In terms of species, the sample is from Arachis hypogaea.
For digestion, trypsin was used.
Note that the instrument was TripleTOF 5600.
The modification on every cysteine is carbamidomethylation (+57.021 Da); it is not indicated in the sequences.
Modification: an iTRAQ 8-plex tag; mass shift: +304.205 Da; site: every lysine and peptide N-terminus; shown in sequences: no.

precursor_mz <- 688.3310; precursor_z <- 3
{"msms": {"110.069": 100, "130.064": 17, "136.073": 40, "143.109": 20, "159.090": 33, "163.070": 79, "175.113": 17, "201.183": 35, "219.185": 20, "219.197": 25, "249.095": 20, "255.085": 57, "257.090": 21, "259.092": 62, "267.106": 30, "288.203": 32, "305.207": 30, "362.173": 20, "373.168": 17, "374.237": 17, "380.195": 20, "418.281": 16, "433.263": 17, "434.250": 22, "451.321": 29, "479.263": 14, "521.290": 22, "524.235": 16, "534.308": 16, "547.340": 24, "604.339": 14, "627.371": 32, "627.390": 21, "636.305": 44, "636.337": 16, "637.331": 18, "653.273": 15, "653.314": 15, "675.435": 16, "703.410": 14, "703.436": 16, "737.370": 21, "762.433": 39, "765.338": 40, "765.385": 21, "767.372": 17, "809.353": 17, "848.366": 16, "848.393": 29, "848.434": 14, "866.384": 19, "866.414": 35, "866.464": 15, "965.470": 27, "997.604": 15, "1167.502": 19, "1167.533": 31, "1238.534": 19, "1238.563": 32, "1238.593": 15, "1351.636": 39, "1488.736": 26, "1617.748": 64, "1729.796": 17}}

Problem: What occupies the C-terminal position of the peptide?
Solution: Glycine, G.

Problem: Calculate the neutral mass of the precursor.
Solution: It is 2061.971 Da, since (m/z − 1.00728) × 3 gives that value.

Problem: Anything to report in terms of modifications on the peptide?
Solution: Negative.

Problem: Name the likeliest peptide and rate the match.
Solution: SEDETVSDAIHEIVASG (confident)

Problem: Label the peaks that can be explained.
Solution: 110.069 (Imm-H), 163.070 (y2+), 1617.748 (b12+), 636.305 (b3+), 1351.636 (b10+), 866.414 (b5+), 1238.563 (b9+), 1167.533 (b8+), 848.393 (b5-H2O+), 965.470 (b6+), 1488.736 (b11+), 521.290 (b2+), 373.168 (VSDA internal), 479.263 (HEIV internal)

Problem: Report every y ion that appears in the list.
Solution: y2.

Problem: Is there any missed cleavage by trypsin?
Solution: Zero missed sites.

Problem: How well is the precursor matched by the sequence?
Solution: With a calculated m/z of 688.3409, the error comes to -14.4 ppm.

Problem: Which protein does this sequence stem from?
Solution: Coatomer subunit gamma (Ahy_A03g016545, A0A445E3K4), residues 1752 to 1768.